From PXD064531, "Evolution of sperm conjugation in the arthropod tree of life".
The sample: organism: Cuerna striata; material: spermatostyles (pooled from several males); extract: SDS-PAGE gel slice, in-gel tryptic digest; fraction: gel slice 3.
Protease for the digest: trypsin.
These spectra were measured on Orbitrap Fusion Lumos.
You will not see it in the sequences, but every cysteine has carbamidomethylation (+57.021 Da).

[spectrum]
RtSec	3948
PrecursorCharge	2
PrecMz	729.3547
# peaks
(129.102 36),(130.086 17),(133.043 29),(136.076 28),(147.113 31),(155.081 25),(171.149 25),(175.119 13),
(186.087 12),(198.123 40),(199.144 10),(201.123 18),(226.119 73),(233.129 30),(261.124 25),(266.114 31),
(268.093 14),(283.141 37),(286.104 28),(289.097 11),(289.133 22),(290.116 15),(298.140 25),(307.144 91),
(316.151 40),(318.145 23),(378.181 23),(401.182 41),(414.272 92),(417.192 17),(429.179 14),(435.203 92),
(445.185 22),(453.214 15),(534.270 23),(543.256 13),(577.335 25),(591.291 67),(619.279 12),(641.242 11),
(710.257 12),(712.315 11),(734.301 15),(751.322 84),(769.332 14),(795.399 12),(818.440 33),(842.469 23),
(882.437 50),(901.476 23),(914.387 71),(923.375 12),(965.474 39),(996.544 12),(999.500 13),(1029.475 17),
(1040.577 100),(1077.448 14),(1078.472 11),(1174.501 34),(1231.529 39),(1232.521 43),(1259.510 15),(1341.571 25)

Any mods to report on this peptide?
Yes, the peptide carries oxidation on M5 and oxidation on M8.

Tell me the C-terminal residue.
Lysine, written K.

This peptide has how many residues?
13 residues in total.

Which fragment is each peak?
y1-H2O = 129.102, y1-NH3 = 130.086, immonium Y = 136.076, y1 = 147.113, b2 = 201.123, b3-H2O = 298.140, b3 = 316.151, y4 = 414.272, y5 = 577.335, y8-CH4SO = 818.440, y8 = 882.437, y9-CH4SO = 965.474, y9 = 1029.475

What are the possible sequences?
LSDLM(ox)SAM(ox)YPGLK
Match confidence: 99%
Other candidates: none

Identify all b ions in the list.
b2 and b3.